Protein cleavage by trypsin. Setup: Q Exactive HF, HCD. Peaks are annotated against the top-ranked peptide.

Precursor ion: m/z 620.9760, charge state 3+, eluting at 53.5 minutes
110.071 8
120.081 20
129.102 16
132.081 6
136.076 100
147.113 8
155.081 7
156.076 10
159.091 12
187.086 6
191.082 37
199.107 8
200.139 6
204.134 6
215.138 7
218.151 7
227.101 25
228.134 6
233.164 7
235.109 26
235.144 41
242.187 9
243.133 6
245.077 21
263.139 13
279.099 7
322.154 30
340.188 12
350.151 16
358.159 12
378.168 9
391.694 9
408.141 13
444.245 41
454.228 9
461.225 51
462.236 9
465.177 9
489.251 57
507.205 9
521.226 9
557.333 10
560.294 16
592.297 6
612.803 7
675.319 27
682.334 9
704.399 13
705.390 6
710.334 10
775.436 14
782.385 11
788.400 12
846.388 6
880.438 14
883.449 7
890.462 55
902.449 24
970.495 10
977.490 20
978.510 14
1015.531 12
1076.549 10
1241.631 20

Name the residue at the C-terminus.
Histidine, written H.

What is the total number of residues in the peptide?
Length: 16 residues.

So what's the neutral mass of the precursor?
1859.906 Da, the result of (m/z minus 1.00728) times 3.

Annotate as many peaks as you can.
156.08 = y1, 461.23 = y4, 560.29 = y5, 675.32 = y6, 788.40 = y7, 902.45 = y8, 1015.53 = y9, 1241.63 = y11, 263.14 = b2, 378.17 = b3, 507.21 = b4, 846.39 = b7, 612.80 = y11-NH3^2+, 235.14 = a2, 340.19 = int. ELP, 358.16 = int. DEL, 408.14 = int. YDE, 454.23 = int. PEIN, 521.23 = int. YDEL, 110.07 = immonium H, 136.08 = immonium Y

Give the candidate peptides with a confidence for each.
VYDELPEINLDVPHAH
Conf.: confident

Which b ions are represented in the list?
b2, b3, b4 and b7.

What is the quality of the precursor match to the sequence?
A theoretical m/z of 620.9757 puts the error at +0.4 ppm.